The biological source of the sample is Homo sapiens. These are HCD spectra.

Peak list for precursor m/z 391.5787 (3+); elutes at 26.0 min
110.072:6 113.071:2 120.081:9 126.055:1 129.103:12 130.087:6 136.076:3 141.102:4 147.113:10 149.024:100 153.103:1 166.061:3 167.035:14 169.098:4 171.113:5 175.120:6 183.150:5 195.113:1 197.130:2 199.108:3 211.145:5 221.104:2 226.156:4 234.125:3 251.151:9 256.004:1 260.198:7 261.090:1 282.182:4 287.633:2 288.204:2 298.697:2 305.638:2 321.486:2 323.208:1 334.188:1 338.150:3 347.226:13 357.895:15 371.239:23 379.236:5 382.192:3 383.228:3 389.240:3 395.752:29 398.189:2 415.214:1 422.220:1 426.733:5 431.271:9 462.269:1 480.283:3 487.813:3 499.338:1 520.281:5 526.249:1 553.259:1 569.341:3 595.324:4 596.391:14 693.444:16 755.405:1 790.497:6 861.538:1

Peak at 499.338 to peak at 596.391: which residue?
They sit 97.053 apart, and that matches proline (P) (residue mass 97.053).

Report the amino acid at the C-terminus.
Arginine, i.e. R.

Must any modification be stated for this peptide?
None to report.

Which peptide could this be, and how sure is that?
TPLAPPPKPVR [confident]

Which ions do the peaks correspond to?
- y1+, 175.120
- y3+, 371.239
- y4+, 499.338
- y5+, 596.391
- y5++, 298.697
- y6+, 693.444
- y6++, 347.226
- y7+, 790.497
- y7++, 395.752
- y8+, 861.538
- y8++, 431.271
- y9++, 487.813
- y10+++, 357.895
- b2+, 199.108
- b4+, 383.228
- b5+, 480.283
- b5-H2O+, 462.269
- a2+, 171.113
- internal-PLA, 282.182
- internal-PPK, 323.208
- internal-PLAP, 379.236